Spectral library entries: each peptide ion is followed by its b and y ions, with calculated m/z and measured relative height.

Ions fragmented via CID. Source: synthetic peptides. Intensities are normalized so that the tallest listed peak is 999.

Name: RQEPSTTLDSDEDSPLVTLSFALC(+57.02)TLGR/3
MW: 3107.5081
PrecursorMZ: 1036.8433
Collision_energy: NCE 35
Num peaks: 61
345.224 50 y3
414.210 50 b3
446.272 190 y4
457.241 20 b8(2+)
511.262 20 b4
569.308 20 y10(2+)
598.294 50 b5
606.303 559 y5
615.784 50 b11(2+)
619.832 30 y11(2+)
669.366 30 y12(2+)
680.305 20 b12(2+)
699.342 70 b6
719.387 629 y6
737.818 30 b13(2+)
774.434 130 y14(2+)
781.334 80 b14(2+)
790.424 599 y7
800.390 50 b7
817.950 90 y15(2+)
829.861 50 b15(2+)
875.464 20 y16(2+)
886.403 280 b16(2+)
913.474 210 b8
935.937 849 b17(2+)
937.492 819 y8
939.985 180 y17(2+)
986.461 390 b18(2+)
997.499 60 y18(2+)
1024.524 999 y9
1028.501 80 b9
1041.015 10 y19(2+)
1043.003 40 b19(2+)
1086.519 410 b20(2+)
1098.528 40 y20(2+)
1115.533 90 b10
1137.609 280 y10
1155.070 50 y21(2+)
1160.053 280 b21(2+)
1195.572 739 b22(2+)
1205.594 90 y22(2+)
1230.560 80 b11
1238.656 819 y11
1252.114 959 b23(2+)
1256.118 90 y23(2+)
1299.634 20 y24(2+)
1332.129 200 b24(2+)
1337.725 180 y12
1359.602 70 b12
1382.653 180 b25(2+)
1412.682 20 y26(2+)
1439.195 679 b26(2+)
1450.809 140 y13
1467.705 290 b27(2+)
1474.629 100 b13
1476.711 30 y27(2+)
1547.861 100 y14
1561.661 140 b14
1634.893 20 y15
1771.798 20 b16
1870.866 30 b17

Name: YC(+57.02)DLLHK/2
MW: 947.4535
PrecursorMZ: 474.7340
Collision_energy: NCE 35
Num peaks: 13
147.113 50 y1
284.172 100 y2
324.101 280 b2
393.202 170 y6(2+)
397.256 90 y3
401.681 20 b6(2+)
439.128 160 b3
510.340 150 y4
552.212 50 b4
625.367 999 y5
665.296 60 b5
785.397 300 y6
802.355 250 b6

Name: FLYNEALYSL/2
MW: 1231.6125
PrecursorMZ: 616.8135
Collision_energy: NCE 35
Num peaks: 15
219.134 263 y2
261.160 263 b2
382.197 473 y3
424.223 79 b3
495.281 999 y4
538.266 500 b4
566.318 421 y5
667.309 316 b5
695.361 26 y6
738.346 605 b6
809.404 105 y7
851.430 684 b7
972.467 131 y8
1014.493 631 b8
1101.525 394 b9